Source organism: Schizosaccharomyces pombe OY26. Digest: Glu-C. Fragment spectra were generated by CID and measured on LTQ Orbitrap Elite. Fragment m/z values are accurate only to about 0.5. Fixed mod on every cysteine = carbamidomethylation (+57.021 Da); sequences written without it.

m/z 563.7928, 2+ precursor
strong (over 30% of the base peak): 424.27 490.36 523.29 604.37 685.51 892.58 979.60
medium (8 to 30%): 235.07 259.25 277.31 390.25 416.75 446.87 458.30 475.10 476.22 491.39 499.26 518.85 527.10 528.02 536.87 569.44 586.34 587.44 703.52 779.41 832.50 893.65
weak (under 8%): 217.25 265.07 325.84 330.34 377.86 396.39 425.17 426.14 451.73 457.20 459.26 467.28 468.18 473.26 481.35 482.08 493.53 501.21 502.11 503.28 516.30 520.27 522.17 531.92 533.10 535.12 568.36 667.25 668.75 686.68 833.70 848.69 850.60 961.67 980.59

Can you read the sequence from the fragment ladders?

From precursor m/z 563.7928 and charge 2+, the neutral mass comes to 1125.571 Da.

For the y series, read from the C-terminus and start from water plus a proton (19.018):
y2 235.07: +216.05 = a gap (could be D + T, or E + S, in either order)
y4 476.22: +241.15 = a gap (could be K/Q + L/I, in either order)
y5 604.37: +128.15 = K/Q
y6 703.52: +99.15 = V
y7 850.60: +147.08 = F
Last y ion to MH+: 275.98 = a gap (could be E + F, or E + M(+15.99), or L/I + Y, in either order)

b ladder from the N-terminus, baseline proton = 1.007:
b2 277.31: +276.30 = a gap (could be E + F, or E + M(+15.99), or L/I + Y, in either order)
b3 424.27: +146.96 = F
b4 523.29: +99.02 = V
b6 779.41: +256.12 = tentatively K/Q + K/Q
b7 892.58: +113.17 = L/I
b8 979.60: +87.02 = S
Last b -> MH+ - H2O (whole peptide): 128.97 = E

Between the cleavages of b 779.41 and y 476.22, by the precursor mass: 128.04 = K/Q

Partial sequence: [276.30]FV(K/Q)(K/Q)LSE. Read L as L or I.

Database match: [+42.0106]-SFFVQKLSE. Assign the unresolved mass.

276.30 = [+42.0106]-SF (calculated 276.111)
Calculated mass 1125.571 Da; observed 1125.571 Da.

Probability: 0.99
Fragment assignments: 892.58 = b7, 490.36 = b8++ or y8-H2O++, 979.60 = b8, 424.27 = b3, 523.29 = b4, 604.37 = y5, 235.07 = y2, 476.22 = y4, 586.34 = y5-H2O, 703.52 = y6, 390.25 = b6++, 832.50 = y7-H2O, 416.75 = y7-H2O++, 779.41 = b6, 446.87 = b7++, 499.26 = y8++, 587.44 = y5-H2O iso1, 259.25 = b2-H2O, 277.31 = b2, 458.30 = y4-H2O, 893.65 = b7 iso1, 396.39 = a3, 425.17 = b3 iso1, 850.60 = y7